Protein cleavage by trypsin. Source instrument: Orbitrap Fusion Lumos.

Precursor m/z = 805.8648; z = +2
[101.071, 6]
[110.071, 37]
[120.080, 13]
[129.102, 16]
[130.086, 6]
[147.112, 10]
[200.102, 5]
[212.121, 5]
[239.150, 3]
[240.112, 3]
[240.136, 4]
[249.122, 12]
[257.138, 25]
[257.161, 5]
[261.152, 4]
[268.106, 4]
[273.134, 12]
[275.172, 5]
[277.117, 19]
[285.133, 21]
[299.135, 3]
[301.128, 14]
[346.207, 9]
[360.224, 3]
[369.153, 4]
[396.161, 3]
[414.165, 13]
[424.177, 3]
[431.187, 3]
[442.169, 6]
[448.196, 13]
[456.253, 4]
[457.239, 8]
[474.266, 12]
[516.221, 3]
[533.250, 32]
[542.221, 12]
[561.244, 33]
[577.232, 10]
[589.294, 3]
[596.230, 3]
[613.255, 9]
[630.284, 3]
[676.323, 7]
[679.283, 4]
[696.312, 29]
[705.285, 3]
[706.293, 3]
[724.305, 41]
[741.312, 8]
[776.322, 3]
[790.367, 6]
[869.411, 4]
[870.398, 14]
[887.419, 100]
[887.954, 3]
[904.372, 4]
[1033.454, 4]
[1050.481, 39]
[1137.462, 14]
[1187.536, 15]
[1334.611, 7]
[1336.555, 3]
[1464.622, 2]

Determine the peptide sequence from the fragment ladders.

Converting the precursor at m/z 805.8648 (2+) to neutral mass gives 1609.715 Da.

In the y series, reading runs from the C-terminus and begins at water plus a proton (19.018):
y1 147.112: +128.094 = K
y2 275.172: +128.060 = Q
y3 346.207: +71.035 = A
y4 474.266: +128.059 = Q
y5 589.294: +115.028 = D
y6 676.323: +87.029 = S
y7 790.367: +114.044 = N
y8 887.419: +97.052 = P
y9 1050.481: +163.062 = Y
y10 1187.536: +137.055 = H
y11 1334.611: +147.075 = F
Delta mass, final y ion to intact peptide (MH+): 276.11 = a mass that would fit E + F

b series (read from the N-terminus; start 1.007, a proton):
b2 277.117: +276.110 = a mass that would fit E + F
b4 561.244: +284.127 = a mass that would fit F + H
b5 724.305: +163.061 = Y
b ion 1137.462: +413.157 = an unresolved gap
b ion 1336.555: +199.093 = a mass that would fit A + Q
b ion 1464.622: +128.067 = Q
Taking water and the last b ion from MH+ leaves 128.09 = K

Reading, N- to C-terminus: <gap 276.110>FHYPNSDQAQK (unresolved stretches are given as masses).

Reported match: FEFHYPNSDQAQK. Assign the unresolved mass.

FE weighs 276.111, for the gap of 276.110.
The whole peptide comes to 1609.716 Da, against 1609.715 measured.

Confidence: almost certain
Interpreted peaks: y1 = 147.112; y2 = 275.172; y3 = 346.207; y4 = 474.266; y5 = 589.294; y6 = 676.323; y7 = 790.367; y8 = 887.419; y9 = 1050.481; y10 = 1187.536; y11 = 1334.611; b2 = 277.117; b4 = 561.244; b5 = 724.305; b9 = 1137.462; b11 = 1336.555; b12 = 1464.622; y1-H2O = 129.102; y1-NH3 = 130.086; y2-H2O = 257.161; y4-H2O = 456.253; y4-NH3 = 457.239; y8-H2O = 869.411; y8-NH3 = 870.398; y9-NH3 = 1033.454; b5-H2O = 706.293; a2 = 249.122; a4 = 533.250; a5 = 696.312; int. QA = 200.102; int. FH-CO = 257.138; int. HY-CO = 273.134; int. FH = 285.133; int. PNS = 299.135; int. HY = 301.128; int. FHY = 448.196; int. PNSDQ = 542.221; int. PNSDQA = 613.255; immonium Q = 101.071; immonium H = 110.071; immonium F = 120.080